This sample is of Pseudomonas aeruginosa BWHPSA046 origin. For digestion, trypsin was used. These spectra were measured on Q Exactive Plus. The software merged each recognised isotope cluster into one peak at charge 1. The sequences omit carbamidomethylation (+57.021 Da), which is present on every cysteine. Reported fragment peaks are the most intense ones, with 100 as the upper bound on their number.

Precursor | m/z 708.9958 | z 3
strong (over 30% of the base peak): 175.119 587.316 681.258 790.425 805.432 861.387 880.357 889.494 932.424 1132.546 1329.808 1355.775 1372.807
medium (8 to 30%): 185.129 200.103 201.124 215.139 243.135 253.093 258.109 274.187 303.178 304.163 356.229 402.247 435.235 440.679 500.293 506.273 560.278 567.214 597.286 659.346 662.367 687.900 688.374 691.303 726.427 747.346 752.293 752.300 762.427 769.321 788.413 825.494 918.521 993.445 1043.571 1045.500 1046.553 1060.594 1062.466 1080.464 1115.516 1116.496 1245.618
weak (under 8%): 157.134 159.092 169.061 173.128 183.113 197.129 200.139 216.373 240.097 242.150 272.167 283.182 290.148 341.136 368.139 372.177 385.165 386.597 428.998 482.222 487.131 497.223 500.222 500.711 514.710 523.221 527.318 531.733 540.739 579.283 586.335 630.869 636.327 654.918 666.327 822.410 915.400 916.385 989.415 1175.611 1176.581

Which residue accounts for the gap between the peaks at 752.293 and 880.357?
Gap: 128.064 | Match: glutamine (Q) | Residue mass: 128.059

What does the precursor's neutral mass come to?
It is 2123.966 Da, since (m/z − 1.00728) × 3 gives that value.

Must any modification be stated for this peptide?
The answer is no.

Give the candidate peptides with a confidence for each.
DHAGGENAQISLANCSPEVR (confident)

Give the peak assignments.
internal-LA-CO	157.134
internal-IS-CO	173.128
y1	175.119
internal-IS-H2O	183.113
internal-LA	185.129
internal-AQ	200.103
internal-IS	201.124
internal-QI	242.150
b2	253.093
y2	274.187
b7²⁺	341.136
b8-NH3²⁺	368.139
b9²⁺	440.679
b10²⁺	497.223
b11-H2O²⁺	531.733
b11²⁺	540.739
b6	567.214
y5	587.316
b12²⁺	597.286
b7	681.258
y6	747.346
b8	752.293
y7	861.387
b9	880.357
y8-NH3	915.400
y8	932.424
b10	993.445
y9	1045.500
b11-H2O	1062.466
b11	1080.464
y10-NH3	1115.516
y10	1132.546
y11	1245.618

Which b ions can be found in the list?
b2, b6, b7, b8, b9, b10, b11 and b12.

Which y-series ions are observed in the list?
y1, y2, y5, y6, y7, y8, y9, y10 and y11.

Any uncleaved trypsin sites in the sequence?
Missed cleavages: none.